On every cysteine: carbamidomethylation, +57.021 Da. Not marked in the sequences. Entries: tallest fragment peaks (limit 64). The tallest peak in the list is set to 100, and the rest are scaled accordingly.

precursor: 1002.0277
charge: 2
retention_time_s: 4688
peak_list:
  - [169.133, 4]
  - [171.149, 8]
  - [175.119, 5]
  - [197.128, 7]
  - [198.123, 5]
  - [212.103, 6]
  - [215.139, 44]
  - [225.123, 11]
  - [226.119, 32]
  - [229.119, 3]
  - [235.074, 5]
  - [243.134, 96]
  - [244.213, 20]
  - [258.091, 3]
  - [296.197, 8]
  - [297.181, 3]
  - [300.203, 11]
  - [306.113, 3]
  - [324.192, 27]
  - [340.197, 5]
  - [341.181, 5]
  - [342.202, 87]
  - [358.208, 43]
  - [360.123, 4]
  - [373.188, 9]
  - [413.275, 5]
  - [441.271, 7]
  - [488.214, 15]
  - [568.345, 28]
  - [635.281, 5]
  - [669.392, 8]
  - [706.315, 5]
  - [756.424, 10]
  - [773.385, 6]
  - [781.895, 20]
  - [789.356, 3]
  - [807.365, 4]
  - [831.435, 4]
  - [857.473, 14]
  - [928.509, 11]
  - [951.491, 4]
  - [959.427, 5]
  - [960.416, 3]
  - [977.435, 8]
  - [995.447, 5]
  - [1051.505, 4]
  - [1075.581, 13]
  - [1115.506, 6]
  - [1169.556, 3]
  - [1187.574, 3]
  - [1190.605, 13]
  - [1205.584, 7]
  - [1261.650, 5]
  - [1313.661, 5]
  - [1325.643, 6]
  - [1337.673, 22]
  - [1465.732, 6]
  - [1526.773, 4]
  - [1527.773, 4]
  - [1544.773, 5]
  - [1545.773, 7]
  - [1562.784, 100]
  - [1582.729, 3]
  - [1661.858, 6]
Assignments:
y3: 358.208
y5: 568.345
y6: 669.392
y7: 756.424
y8: 857.473
y9: 928.509
y10: 1075.581
y11: 1190.605
y12: 1337.673
y13: 1465.732
y14: 1562.784
y14^2: 781.895
y15: 1661.858
y15^2: 831.435
b2: 243.134
b3: 342.202
b4: 441.271
y3-H2O: 340.197
y3-NH3: 341.181
y14-H2O: 1544.773
y14-NH3^2: 773.385
b2-H2O: 225.123
b3-H2O: 324.192
a2: 215.139
a4: 413.275
int VP-CO: 169.133
int VP: 197.128
int PQ-CO: 198.123
int PN: 212.103
int PQ: 226.119
int VVP: 296.197
int PQF: 373.188
int PQFD: 488.214
int PQFDF: 635.281
int PQFDFA: 706.315
y14-H2O M+1: 1545.773
Peptide call: EIVVPQFDFATSTPLPNK
Confidence in the match: 99%
Runners-up: -
Modifications: none
Chemical formula: C93H143N21O28
Monoisotopic mass: 2002.0411 Da
Error: -0.1 ppm
Bonds covered: 13 of 17
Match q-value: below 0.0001
Protein's organism: Entamoeba histolytica

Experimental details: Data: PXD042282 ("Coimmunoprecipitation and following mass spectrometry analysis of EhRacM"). The biological source of the sample is Entamoeba histolytica HM-1:IMSS. Sample conditions: strain: HM-1:IMSS; material: trophozoites; genotype: empty vector (pEhEx-HA mock); treatment: DSP crosslinking; medium: BIS medium; extract: anti-HA co-immunoprecipitation eluate. The digesting enzyme was trypsin. The data come from Orbitrap Fusion Lumos.